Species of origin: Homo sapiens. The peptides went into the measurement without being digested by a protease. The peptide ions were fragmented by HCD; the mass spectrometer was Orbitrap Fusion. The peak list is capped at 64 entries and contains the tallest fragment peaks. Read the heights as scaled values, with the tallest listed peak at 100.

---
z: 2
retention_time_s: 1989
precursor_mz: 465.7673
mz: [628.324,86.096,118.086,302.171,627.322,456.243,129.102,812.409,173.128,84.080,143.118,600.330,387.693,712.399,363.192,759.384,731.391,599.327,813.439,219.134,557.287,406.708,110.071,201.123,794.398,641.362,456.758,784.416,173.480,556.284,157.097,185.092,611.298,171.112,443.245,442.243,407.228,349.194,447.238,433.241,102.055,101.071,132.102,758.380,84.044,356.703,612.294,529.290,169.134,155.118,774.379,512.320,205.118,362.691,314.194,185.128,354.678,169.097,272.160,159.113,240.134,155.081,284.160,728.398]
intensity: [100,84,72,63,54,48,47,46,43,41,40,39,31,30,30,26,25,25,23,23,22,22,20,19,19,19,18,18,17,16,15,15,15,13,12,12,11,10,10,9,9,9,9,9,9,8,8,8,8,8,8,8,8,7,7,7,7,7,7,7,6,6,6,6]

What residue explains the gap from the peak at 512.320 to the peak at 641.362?
A residue mass of 129.043, that of glutamate (E), matches the observed gap of 129.042.

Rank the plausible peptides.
{"KQALAEATV": "almost certain"}

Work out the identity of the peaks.
Imm-L/I = 86.10, y1 = 118.09, Imm-K-NH3 = 84.08, b7 = 712.40, y2 = 219.13, y2-H2O = 201.12, b6 = 641.36, p-H2O^2+ = 456.76, y8-H2O = 784.42, b8^2+ = 407.23, Imm-E = 102.06, Imm-Q = 101.07, Imm-E-H2O = 84.04, b7^2+ = 356.70, b5 = 512.32, y3-H2O = 272.16, b2-NH3 = 240.13
Apparently also in the isolation window: GLDRNAPSV, charge 2, m/z 464.75; its peaks: b2 = 171.11, y2 = 205.12, y3 = 302.17, b4 = 442.24, b5 = 556.28, b6 = 627.32, y7 = 758.38